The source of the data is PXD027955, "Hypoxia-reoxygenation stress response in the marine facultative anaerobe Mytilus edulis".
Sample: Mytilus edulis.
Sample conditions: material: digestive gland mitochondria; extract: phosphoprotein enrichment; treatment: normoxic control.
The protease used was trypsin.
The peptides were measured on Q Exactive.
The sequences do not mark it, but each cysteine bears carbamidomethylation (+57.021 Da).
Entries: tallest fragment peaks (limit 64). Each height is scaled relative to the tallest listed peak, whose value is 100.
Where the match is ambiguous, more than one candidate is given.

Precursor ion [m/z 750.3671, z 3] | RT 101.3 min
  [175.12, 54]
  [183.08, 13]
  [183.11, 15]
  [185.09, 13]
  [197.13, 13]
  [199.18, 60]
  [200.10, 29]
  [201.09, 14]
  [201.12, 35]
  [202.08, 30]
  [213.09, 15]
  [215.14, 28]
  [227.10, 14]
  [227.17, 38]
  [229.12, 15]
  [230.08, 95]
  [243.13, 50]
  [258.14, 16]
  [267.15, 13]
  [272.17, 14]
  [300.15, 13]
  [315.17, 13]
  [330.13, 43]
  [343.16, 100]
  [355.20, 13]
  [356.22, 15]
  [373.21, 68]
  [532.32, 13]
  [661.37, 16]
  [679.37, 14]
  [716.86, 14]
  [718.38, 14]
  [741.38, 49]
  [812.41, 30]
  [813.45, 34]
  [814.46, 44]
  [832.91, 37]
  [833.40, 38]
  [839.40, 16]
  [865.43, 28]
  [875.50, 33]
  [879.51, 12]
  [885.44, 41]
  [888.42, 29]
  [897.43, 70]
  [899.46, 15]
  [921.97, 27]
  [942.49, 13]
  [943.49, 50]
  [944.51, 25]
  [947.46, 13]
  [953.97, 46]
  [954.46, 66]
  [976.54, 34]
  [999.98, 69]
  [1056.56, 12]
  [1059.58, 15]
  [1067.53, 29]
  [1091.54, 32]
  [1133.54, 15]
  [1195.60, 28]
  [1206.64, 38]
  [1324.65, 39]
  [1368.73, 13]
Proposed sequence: NDLIETMNNLKEWM(+15.99)KPEK (0.70); or NDLIETM(+15.99)NNLKEWMKPEK (0.20)
Too few site-determining ions to place the modification firmly.
Measured neutral mass: 2248.079 Da
Fragment ions (top candidate):
373.21: y3
1091.54: y8
716.86: y11++
832.91: y13++
897.43: y14++
953.97: y15++
230.08: b2
343.16: b3
258.14: y2-H2O
355.20: y3-H2O
899.46: y7-CH4SO
865.43: y14-CH4SO++
888.42: y14-H2O++
921.97: y15-CH4SO++
202.08: a2
315.17: a3
356.22: internal LIE
954.46: y15++ iso1